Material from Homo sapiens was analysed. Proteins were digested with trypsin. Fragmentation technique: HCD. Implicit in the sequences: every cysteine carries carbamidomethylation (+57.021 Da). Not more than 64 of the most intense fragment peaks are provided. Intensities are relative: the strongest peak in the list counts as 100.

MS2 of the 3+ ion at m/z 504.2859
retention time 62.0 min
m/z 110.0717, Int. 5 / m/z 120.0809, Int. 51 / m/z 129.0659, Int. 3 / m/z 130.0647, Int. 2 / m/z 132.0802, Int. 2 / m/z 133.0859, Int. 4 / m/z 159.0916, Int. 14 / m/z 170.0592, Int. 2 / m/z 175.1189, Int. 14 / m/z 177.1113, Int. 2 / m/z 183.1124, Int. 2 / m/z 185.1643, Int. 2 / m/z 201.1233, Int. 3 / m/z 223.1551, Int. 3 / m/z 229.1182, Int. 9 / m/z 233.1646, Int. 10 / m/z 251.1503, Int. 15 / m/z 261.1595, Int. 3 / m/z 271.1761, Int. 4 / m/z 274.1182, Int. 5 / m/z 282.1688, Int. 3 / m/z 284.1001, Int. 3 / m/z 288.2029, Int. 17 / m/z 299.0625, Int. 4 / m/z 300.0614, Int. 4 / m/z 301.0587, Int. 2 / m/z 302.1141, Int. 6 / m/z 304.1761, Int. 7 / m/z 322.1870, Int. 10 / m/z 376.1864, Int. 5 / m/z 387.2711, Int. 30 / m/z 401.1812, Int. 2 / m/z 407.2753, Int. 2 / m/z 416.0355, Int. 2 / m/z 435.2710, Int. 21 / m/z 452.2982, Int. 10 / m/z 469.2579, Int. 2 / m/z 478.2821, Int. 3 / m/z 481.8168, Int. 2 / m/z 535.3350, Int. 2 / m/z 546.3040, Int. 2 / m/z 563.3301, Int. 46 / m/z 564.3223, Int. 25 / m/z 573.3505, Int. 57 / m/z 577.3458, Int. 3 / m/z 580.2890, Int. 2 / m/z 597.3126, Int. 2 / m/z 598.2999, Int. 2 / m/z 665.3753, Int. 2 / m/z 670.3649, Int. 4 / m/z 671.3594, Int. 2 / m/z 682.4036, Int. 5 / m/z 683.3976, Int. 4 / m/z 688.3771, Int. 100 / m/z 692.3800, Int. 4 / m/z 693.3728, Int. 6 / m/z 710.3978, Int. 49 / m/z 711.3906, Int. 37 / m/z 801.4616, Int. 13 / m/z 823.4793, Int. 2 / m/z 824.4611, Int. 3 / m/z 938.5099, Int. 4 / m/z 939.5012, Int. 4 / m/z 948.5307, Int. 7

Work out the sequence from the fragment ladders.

The neutral mass calculated from the precursor m/z 504.2859 and charge 3+ is 1509.836 Da.

The y series is read from the C-terminus and starts from water plus a proton (19.018):
y1 175.1189: +156.1011 = R
y2 288.2029: +113.0840 = L/I
y3 387.2711: +99.0682 = V
y4 573.3505: +186.0794 = W
y5 688.3771: +115.0266 = D
y6 801.4616: +113.0845 = L/I
y7 948.5307: +147.0691 = F
The whole peptide (MH+) lies 562.31 above the last y ion, matching an open gap

We read the b series from the N-terminus, starting from a proton (1.007):
b2 251.1503: +250.1430 = perhaps H + L/I (order unknown)
b3 322.1870: +71.0367 = A
b4 435.2710: +113.0840 = L/I
b5 563.3301: +128.0591 = Q
b6 710.3978: +147.0677 = F
b7 823.4793: +113.0815 = L/I
b8 938.5099: +115.0306 = D

That gives [gap 250.1430]ALQFLDWVLR; these steps do not settle the rest. L stands for leucine or isoleucine, which have the same mass.

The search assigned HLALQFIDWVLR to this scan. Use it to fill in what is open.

- HL: calculated 250.143, observed 250.1430
Total: 1509.846 Da calculated, 1509.836 Da from the precursor.

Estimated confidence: firm, 99%
Annotated peaks:
- 110.0717: H immonium
- 120.0809: F immonium
- 159.0916: W immonium
- 175.1189: y1
- 201.1233: int ID-CO
- 223.1551: a2
- 229.1182: int ID
- 233.1646: int FI-CO
- 251.1503: b2
- 261.1595: int FI
- 271.1761: y2-NH3
- 274.1182: int DW-CO
- 282.1688: b5²⁺
- 288.2029: y2
- 302.1141: int DW
- 304.1761: b3-H2O
- 322.1870: b3
- 376.1864: int FID
- 387.2711: y3
- 401.1812: int DWV
- 407.2753: a4
- 435.2710: b4
- 535.3350: a5
- 546.3040: b5-NH3
- 563.3301: b5
- 573.3505: y4
- 670.3649: y5-H2O
- 682.4036: a6
- 688.3771: y5
- 693.3728: b6-NH3
- 710.3978: b6
- 801.4616: y6
- 823.4793: b7
- 938.5099: b8
- 948.5307: y7